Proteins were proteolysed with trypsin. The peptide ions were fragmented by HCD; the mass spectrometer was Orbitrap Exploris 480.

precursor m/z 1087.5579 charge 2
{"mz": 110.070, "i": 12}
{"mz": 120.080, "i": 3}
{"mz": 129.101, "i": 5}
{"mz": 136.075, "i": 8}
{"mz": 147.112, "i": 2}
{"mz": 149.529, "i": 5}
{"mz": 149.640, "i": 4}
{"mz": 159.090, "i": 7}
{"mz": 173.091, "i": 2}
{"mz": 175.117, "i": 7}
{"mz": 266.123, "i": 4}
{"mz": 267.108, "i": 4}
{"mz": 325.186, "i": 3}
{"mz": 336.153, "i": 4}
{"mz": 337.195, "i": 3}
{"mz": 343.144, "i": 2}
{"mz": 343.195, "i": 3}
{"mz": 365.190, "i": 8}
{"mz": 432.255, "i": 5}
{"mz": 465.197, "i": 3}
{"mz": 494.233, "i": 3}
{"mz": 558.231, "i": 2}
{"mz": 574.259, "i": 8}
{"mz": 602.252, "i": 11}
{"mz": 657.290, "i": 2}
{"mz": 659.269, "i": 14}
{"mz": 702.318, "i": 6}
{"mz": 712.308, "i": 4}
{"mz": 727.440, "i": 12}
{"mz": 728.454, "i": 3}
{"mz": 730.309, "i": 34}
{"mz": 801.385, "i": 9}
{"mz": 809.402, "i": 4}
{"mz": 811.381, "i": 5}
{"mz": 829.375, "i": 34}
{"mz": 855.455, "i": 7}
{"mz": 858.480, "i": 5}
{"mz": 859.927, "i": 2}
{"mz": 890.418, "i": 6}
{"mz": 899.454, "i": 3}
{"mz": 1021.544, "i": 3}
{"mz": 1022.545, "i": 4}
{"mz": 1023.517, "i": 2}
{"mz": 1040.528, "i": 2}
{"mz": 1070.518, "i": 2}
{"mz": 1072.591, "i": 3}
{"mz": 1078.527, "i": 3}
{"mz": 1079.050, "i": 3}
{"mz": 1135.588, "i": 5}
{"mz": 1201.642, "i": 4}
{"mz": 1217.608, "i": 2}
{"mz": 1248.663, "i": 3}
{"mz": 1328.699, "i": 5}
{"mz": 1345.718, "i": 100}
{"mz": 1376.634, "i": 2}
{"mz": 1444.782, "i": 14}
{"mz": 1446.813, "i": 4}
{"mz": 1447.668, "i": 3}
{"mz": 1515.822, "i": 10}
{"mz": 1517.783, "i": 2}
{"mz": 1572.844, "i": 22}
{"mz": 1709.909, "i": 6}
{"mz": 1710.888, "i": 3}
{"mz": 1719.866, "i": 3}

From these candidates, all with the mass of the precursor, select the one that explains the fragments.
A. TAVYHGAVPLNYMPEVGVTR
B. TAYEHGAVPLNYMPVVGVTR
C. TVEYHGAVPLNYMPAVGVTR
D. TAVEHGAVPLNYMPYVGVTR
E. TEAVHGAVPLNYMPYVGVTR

B; TAYEHGAVPLNYMPVVGVTR. Ion matches (b and y): 3 for A, 21 for B, 2 for C, 3 for D and 2 for E.

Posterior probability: 99%
Annotation: y12 (1345.718); b8 (829.375); b7 (730.309); y15 (1572.844); y13 (1444.782); b6 (659.269); y7 (727.440); Imm-H (110.070); b5 (602.252); y14 (1515.822); a8 (801.385); a5 (574.259); int. HGAV (365.190); Imm-Y (136.075); y1 (175.117); y16^2 (855.455); y16 (1709.909); a7 (702.318); y8 (858.480); y12-17 (1328.699); y4 (432.255); y10 (1135.588); int. HGA (266.123); int. EH (267.108); b3 (336.153); y9+i (1022.545); y9 (1021.544); y11 (1248.663); b13 (1447.668); b4 (465.197); int. PLN (325.186); b2 (173.091)